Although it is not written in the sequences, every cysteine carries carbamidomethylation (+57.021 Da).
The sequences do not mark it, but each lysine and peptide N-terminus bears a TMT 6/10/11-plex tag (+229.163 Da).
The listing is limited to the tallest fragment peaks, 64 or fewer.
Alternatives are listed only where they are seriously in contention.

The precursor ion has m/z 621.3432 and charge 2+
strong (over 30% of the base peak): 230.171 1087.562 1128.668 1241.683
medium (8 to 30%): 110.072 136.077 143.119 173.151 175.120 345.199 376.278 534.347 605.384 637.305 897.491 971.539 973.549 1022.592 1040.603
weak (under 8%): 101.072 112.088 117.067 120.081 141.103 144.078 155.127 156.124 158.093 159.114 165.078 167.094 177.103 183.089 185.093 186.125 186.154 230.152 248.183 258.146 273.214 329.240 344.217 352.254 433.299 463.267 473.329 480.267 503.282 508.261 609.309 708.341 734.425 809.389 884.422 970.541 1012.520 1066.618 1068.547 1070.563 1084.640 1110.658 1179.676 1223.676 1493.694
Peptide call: DYQ[+0.9840]ATGK (prob. 99%)
Share of listed intensity explained: 43%
Protein: Phosphoribosylaminoimidazole-succinocarboxamide synthase (purC, Q0KE53)
Protein's organism: Cupriavidus necator
Peak labels: 136.077 immonium Y | 230.171 intact tag | 345.199 b1+ | 376.278 y1+ | 433.299 y2+ | 480.267 a2+ | 508.261 b2+ | 534.347 y3+ | 605.384 y4+ | 609.309 a3+ | 637.305 b3+ | 708.341 b4+ | 734.425 y5+ | 809.389 b5+ | 897.491 y6+ | 1241.683 parent+

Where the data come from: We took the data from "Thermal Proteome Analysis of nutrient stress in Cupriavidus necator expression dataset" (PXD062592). The sample was sourced from Cupriavidus necator H16. Cells lysed in urea or heated over a 30–100 °C gradient then lysed; tryptic digestion, TMT-10plex labelling for thermal profiling; nano-LC C18, 300 min gradient; Q Exactive positive mode, top-12 DDA HCD; MaxQuant search. Conditions of this sample: strain: H16; material: cells. The digestion used trypsin. Mass spectrometer: Q Exactive. Processing: isotope clusters collapsed and converted to charge 1; other peaks left as measured.